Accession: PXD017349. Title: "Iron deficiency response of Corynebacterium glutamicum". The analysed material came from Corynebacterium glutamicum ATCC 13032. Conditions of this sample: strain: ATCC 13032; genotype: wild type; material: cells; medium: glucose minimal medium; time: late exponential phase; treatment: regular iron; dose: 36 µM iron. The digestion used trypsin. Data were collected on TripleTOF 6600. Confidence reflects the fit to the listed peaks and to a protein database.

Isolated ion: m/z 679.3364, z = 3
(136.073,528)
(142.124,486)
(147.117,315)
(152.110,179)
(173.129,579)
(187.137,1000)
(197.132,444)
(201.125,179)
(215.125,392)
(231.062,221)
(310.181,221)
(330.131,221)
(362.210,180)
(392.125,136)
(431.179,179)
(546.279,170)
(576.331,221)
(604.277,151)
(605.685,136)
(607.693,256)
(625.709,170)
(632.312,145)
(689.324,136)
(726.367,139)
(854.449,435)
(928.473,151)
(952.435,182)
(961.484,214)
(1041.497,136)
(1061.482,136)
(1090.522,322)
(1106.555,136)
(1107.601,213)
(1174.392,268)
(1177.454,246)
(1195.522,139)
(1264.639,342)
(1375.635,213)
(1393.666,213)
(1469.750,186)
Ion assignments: 310.181 [y2], 1106.555 [y9], 1264.639 [y11], 1393.666 [y12], 1375.635 [y12-H2O], 197.132 [b2-H2O], 330.131 [int VDD], 431.179 [int TVDD], 136.073 [immonium Y]
Shortlist:
#1 ITVDDVEGTHDRVSTTYK (0.60)
Precursor neutral mass: 2034.987 Da